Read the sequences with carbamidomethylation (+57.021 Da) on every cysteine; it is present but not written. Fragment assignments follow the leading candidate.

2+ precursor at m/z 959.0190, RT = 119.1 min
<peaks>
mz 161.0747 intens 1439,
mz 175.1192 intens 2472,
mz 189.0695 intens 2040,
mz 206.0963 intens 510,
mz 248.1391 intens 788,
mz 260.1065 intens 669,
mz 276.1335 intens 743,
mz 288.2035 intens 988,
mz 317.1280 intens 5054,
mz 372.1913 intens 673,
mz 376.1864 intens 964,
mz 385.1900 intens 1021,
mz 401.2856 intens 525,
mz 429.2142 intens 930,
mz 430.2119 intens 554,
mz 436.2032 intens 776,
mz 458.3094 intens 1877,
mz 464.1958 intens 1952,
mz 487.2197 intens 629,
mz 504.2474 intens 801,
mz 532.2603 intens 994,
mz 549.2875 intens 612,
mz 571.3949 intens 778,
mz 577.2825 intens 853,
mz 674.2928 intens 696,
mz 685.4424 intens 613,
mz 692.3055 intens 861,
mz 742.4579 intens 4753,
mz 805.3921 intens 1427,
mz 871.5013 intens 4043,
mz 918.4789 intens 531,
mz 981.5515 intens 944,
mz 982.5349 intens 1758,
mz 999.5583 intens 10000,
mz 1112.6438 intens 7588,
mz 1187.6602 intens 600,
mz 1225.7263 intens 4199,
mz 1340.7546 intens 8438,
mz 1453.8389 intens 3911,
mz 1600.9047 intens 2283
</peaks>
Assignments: y1 at 175.12 | y2 at 288.20 | y3 at 401.29 | y4 at 458.31 | y5 at 571.39 | y6 at 685.44 | y7 at 742.46 | y8 at 871.50 | y9 at 999.56 | y10 at 1112.64 | y11 at 1225.73 | y12 at 1340.75 | y13 at 1453.84 | y14 at 1600.90 | b2 at 189.07 | b3 at 317.13 | b4 at 464.20 | b5 at 577.28 | b6 at 692.31 | b7 at 805.39 | b8 at 918.48 | y9-H2O at 981.55 | y9-NH3 at 982.53 | b6-H2O at 674.29 | a2 at 161.07 | a4 at 436.20 | a5 at 549.29 | int. QF-CO at 248.14 | int. MQ at 260.11 | int. QF at 276.13 | int. FLD at 376.19 | int. QFLD at 504.25
Shortlist:
  GMQFLDLIQEGNLGLIR (confident, 99%)
Residues the ladder does not order: G1-M2

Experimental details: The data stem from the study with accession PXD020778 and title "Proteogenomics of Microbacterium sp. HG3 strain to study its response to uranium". organism=Microbacterium sp. The proteins had been digested by trypsin. Instrument for these spectra: Q Exactive HF.